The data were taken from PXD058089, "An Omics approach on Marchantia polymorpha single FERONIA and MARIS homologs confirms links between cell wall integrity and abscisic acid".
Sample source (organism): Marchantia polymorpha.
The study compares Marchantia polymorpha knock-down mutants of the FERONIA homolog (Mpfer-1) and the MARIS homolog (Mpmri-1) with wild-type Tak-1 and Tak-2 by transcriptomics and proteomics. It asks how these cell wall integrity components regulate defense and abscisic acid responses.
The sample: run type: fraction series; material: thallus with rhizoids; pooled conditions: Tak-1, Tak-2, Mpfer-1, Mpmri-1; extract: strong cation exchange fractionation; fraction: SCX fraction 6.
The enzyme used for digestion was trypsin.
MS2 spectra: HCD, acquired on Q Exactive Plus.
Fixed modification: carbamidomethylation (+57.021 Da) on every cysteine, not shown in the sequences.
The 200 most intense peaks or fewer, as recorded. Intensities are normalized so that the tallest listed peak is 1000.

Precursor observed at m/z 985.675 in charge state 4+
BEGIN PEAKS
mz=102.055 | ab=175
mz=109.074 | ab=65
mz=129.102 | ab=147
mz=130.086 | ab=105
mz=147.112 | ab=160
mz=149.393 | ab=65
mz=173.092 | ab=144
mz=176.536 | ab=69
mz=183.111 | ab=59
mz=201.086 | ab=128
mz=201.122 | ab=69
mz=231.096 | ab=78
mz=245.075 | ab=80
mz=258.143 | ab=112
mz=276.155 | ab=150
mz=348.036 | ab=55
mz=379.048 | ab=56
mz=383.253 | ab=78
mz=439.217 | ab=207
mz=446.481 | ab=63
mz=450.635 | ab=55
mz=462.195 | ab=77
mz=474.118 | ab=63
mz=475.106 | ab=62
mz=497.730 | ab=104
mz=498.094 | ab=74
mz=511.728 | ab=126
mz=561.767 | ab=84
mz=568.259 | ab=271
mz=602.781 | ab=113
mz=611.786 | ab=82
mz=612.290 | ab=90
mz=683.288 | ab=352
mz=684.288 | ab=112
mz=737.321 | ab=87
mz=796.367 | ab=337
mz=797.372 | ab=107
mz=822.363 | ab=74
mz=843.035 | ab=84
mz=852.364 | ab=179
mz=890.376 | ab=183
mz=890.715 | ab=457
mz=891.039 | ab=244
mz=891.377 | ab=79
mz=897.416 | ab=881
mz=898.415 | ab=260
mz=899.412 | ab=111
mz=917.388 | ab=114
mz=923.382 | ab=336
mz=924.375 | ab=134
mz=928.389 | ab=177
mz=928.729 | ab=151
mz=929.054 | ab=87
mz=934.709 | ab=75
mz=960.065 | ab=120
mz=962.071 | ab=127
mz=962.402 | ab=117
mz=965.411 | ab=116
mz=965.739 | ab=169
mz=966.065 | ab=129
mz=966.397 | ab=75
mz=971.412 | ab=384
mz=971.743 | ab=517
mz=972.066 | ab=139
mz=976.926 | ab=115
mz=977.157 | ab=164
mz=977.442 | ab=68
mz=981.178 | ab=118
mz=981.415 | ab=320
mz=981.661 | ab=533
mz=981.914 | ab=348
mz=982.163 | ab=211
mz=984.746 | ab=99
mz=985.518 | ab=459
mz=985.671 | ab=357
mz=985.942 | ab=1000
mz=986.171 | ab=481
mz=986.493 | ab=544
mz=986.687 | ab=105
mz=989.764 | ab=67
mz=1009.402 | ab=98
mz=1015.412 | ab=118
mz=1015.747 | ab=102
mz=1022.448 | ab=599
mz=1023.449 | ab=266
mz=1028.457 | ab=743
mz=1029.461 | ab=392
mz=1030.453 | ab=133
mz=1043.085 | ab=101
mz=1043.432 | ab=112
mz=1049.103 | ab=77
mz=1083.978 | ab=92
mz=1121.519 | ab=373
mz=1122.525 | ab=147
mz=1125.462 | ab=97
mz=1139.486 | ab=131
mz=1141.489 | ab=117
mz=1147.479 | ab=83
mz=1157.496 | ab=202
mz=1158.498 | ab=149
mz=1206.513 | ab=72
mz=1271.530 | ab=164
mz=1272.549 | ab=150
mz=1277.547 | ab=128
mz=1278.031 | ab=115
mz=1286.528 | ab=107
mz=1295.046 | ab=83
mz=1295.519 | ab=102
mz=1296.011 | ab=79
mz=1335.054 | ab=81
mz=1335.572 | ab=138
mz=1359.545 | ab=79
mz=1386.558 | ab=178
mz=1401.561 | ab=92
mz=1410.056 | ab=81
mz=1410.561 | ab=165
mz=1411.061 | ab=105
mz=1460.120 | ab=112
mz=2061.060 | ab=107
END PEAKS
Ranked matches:
1. AEGENHVDAVVTEDGEKKEEEEEDNEMTLDEYEK | very strong, 99%
Modified residues: none | Molecular formula: C161H247N41O72S | Calculated monoisotopic mass: 3938.6647 Da | Intensity explained: 62% | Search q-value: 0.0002 | Neutral mass: 3938.671 Da
Explained peaks: y1+ +K = 147.112, y2+ +E = 276.155, y3+ +Y = 439.217, y4+ +E = 568.259, y5+ +D = 683.288, y6+ +L = 796.367, y7+ +T = 897.416, y8+ +M = 1028.457, y9+ +E = 1157.496, y10+ +N = 1271.530, y11+ +D = 1386.558, y21++ = 1295.046, y22++ +E = 1359.545, y23++ +T = 1410.056, b2+ +AE = 201.086, b7+ = 737.321, b9+ +DA = 923.382, b9++ = 462.195, b10+ +V = 1022.448, b10++ = 511.728, b11+ +V = 1121.519, b12++ +T = 611.786, b20++ = 1083.978, b23++ +EEE = 1277.547, b24++ +D = 1335.054, b24+++ = 890.376, b25+++ +N = 928.389, b26+++ +E = 971.412, y1-H2O+ = 129.102, y1-NH3+ = 130.086, y2-H2O+ = 258.143, y9-H2O+ = 1139.486, y21-NH3++ = 1286.528, y23-NH3++ = 1401.561, b12-H2O++ = 602.781, a2+ = 173.092, precursor-H2O++++ = 981.178, precursor-NH3++++ = 981.415, precursor++++ = 985.671, internal-VT-H2O = 183.111, internal-VT = 201.122, internal-TE = 231.096, internal-ED = 245.075, imm E = 102.055, b12++ M+1 = 612.290, y5+ M+1 = 684.288, y6+ M+1 = 797.372, b24+++ M+1 = 890.715, y7+ M+1 = 898.415, y7+ M+2 = 899.412, b25+++ M+1 = 928.729, b26+++ M+1 = 971.743, precursor-NH3++++ M+1 = 981.661, precursor-NH3++++ M+2 = 981.914, precursor-NH3++++ M+3 = 982.163, b10+ M+1 = 1023.449, y8+ M+1 = 1029.461, b11+ M+1 = 1122.525, y9+ M+1 = 1158.498, y23++ M+1 = 1410.561, y23++ M+2 = 1411.061